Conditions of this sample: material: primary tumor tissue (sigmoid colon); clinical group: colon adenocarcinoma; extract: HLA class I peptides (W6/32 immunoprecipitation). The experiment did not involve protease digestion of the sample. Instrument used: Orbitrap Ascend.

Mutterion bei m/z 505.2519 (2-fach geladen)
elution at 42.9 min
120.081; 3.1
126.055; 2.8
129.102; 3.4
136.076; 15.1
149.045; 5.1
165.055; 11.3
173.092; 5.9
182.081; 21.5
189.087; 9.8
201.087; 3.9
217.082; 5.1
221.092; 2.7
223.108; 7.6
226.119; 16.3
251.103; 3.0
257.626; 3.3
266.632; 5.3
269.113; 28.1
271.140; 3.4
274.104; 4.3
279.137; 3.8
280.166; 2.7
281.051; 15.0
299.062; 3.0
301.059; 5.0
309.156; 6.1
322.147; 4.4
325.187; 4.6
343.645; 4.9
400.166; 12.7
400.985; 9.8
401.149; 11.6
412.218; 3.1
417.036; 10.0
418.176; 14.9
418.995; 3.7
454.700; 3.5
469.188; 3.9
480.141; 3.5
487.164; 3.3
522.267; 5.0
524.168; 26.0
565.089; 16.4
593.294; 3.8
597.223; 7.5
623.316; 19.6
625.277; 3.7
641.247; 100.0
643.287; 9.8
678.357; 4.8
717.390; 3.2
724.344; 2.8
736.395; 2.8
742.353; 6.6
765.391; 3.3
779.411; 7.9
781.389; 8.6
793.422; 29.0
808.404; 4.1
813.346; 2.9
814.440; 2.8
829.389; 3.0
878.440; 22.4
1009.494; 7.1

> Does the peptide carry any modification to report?
No reportable modification.

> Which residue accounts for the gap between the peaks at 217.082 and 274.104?
The step is 57.022; glycine (G) has residue mass 57.021 and matches it.

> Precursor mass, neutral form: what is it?
The calculation (m/z − 1.00728) × 2 returns 1008.489 Da.

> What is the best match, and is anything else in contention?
{"SEGLTSPRY": 0.99}

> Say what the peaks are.
y(1)+ = 182.081, y(4)+ = 522.267, y(5)+ = 623.316, y(6)+ = 736.395, y(7)+ = 793.422, b(2)+ = 217.082, b(3)+ = 274.104, a(2)+ = 189.087, precursor+ = 1009.494, imm(Y) = 136.076

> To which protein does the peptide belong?
Mucin-5B (MUC5B, Q9HC84), residues 1654 to 1662.

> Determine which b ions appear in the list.
b2 and b3.

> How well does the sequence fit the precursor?
The calculated m/z is 505.2511, so the error is +1.6 ppm.